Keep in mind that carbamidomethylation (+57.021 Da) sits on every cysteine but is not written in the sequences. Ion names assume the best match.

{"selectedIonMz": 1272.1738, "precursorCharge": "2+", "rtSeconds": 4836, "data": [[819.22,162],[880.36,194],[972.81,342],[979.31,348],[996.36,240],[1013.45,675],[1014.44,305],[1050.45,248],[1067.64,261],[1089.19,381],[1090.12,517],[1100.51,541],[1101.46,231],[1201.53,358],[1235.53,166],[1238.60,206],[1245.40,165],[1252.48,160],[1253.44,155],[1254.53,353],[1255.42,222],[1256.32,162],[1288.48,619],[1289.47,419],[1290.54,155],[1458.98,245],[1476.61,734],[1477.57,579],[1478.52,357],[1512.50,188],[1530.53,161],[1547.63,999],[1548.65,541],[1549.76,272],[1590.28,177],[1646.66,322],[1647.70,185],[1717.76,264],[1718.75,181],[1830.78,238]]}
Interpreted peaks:
880.36  b9-NH3
979.31  b10-NH3
996.36  b10
1013.45  y9
1014.44  y9 M+1
1050.45  b11-NH3
1067.64  b11
1100.51  y10
1101.46  y10 M+1
1201.53  y11
1288.48  y12
1289.47  y12 M+1
1476.61  y14
1477.57  y14 M+1
1530.53  b16
1547.63  y15
1548.65  y15 M+1
1646.66  y16
1647.70  y16 M+1
1717.76  y17
1718.75  y17 M+1
1830.78  y18
Candidates: {"SINNANVLAVAGMSTSPETAIEILK": "90%"}
Modified residues: none | Calculated monoisotopic mass: 2542.3313 Da | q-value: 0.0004

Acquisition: Cleaved with trypsin. The method of fragmentation was CID. Expect fragment mass errors of up to 0.5 m/z.